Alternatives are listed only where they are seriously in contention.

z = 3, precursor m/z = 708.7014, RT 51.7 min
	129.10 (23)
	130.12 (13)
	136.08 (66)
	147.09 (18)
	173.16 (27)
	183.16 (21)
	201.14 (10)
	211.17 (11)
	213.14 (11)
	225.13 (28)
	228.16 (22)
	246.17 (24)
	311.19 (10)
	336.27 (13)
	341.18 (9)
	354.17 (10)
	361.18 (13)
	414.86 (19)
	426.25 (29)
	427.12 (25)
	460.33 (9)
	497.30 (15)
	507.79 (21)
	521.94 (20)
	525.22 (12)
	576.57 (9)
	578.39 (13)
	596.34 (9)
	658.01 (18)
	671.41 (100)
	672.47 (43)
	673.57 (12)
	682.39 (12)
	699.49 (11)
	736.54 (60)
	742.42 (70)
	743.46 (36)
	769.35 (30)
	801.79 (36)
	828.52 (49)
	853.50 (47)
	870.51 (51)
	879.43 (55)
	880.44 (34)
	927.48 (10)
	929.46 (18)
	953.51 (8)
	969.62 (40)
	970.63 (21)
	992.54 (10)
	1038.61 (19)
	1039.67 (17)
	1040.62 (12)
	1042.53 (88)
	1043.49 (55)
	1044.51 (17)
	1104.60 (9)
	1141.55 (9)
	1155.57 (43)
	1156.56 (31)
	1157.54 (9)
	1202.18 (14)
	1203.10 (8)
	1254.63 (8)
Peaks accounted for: 147.09 -> y1 +K; 246.17 -> y2 +V; 361.18 -> y3 +D; 460.33 -> y4 +V; 671.41 -> y6 +PN; 336.27 -> y6++; 742.42 -> y7 +A; 870.51 -> y8 +Q; 969.62 -> y9 +V; 879.43 -> b7; 1042.53 -> b8 +Y; 521.94 -> b8++; 1155.57 -> b9 +I; 578.39 -> b9++; 1254.63 -> b10 +V; 129.10 -> y1-H2O; 228.16 -> y2-H2O; 853.50 -> y8-NH3; 136.08 -> immonium Y; 672.47 -> y6 iso1; 743.46 -> y7 iso1; 880.44 -> b7 iso1; 970.63 -> y9 iso1; 1043.49 -> b8 iso1; 1156.56 -> b9 iso1
Rank 1: YSEKEEIYIVQAPNVDVK
Match probability: 99%
Mods: none
Formula: C96H150N22O32
Monoisotopic mass: 2123.0787 Da
Error: +1.7 ppm
Share of listed intensity explained: 58%
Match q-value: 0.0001
Protein: Mcf.2 transforming sequence (Mcf2, Q8BLE2)
Location: 882-899
Taxon: Mus musculus

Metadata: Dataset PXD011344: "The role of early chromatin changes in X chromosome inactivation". The sample was taken from Mus musculus. Sample conditions: strain: TX1072 female embryonic stem cell line or derived clone; material: embryonic stem cell nuclear extract; extract: anti-FLAG immunoprecipitation, on-bead digest. Enzyme used for proteolysis: trypsin. Mass spectrometer Orbitrap Fusion, fragmentation HCD. Fragment m/z values are accurate only to about 0.5.